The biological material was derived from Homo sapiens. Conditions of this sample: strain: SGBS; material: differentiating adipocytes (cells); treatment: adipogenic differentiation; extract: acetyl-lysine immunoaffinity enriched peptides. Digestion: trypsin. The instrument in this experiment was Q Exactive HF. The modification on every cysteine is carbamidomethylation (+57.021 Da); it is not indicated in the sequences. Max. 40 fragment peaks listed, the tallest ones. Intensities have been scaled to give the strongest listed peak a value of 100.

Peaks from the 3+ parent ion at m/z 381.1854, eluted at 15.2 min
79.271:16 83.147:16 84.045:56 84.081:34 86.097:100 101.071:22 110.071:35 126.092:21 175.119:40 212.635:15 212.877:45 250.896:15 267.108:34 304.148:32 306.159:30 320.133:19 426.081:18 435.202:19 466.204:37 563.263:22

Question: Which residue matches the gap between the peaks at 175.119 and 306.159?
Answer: The gap comes to 131.040. The residue that fits is methionine (M), residue mass 131.040.

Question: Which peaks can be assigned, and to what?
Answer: 175.119 y1, 306.159 y2, 435.202 y3, 563.263 y4, 267.108 b2, 466.204 b4, 320.133 b3-H2O, 84.045 imm. E-H2O, 86.097 imm. L/I, 101.071 imm. Q, 110.071 imm. H

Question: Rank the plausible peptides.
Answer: HEAQIQEMR, very high, 99%